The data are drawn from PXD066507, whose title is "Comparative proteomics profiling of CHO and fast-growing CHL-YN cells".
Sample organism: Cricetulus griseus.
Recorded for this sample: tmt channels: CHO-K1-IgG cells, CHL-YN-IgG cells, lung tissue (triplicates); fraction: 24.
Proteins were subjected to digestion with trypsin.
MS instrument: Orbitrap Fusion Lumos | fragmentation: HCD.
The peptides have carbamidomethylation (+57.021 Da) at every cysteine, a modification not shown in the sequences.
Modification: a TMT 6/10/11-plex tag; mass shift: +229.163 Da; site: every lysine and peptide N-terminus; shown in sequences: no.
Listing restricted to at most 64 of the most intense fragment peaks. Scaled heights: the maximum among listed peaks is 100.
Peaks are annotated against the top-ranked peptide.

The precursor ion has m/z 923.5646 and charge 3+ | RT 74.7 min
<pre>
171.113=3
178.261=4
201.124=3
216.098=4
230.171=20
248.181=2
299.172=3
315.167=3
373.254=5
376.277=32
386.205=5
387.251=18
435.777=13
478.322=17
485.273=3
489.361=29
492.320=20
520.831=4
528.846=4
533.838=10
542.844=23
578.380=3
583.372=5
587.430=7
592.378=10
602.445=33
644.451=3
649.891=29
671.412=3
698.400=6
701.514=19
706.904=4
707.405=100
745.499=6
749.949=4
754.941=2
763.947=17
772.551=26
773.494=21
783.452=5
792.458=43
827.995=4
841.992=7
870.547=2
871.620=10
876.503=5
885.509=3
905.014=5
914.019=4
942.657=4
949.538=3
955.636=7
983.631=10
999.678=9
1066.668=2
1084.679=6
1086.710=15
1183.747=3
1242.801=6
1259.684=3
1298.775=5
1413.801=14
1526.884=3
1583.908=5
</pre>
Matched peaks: [(376.277, "y1+ +K"), (489.361, "y2+ +L"), (602.445, "y3+ +L"), (701.514, "y4+ +V"), (772.551, "y5+ +A"), (871.620, "y6+ +V"), (942.657, "y7+ +A"), (999.678, "y8+ +G"), (1086.710, "y9+ +S"), (1242.801, "y11+ +GV"), (587.430, "b1+ +K"), (644.451, "b2+ +G"), (773.494, "b3+ +E"), (387.251, "b3++"), (870.547, "b4+ +P"), (435.777, "b4++"), (983.631, "b5+ +I"), (492.320, "b5++"), (1084.679, "b6+ +T"), (542.844, "b6++"), (1183.747, "b7+ +V"), (592.378, "b7++"), (1298.775, "b8+ +D"), (649.891, "b8++"), (1413.801, "b9+ +D"), (707.405, "b9++"), (1526.884, "b10+ +L"), (763.947, "b10++"), (1583.908, "b11+ +G"), (792.458, "b11++"), (841.992, "b12++ +V"), (885.509, "b13++ +S"), (914.019, "b14++ +G"), (949.538, "b15++ +A"), (1066.668, "b6-H2O+"), (533.838, "b6-H2O++"), (583.372, "b7-H2O++"), (698.400, "b9-H2O++"), (754.941, "b10-H2O++"), (783.452, "b11-H2O++"), (876.503, "b13-H2O++"), (905.014, "b14-H2O++"), (745.499, "a3+"), (955.636, "a5+"), (171.113, "LG internal"), (201.124, "TV internal"), (216.098, "SGA internal"), (299.172, "GAVA internal"), (315.167, "VSGA internal"), (230.171, "cleaved tag")]
Potential peptides: {"KGEPITVDDLGVSGAVAVLLK": "99%"}
Mods: only the fixed ones
Calculated monoisotopic mass: 2767.6668 Da
Mass error: +1.9 ppm
Share of listed intensity explained: 91%
Backbone bonds with an ion: 20 of 20
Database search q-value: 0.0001
Residues whose order the peaks leave open: none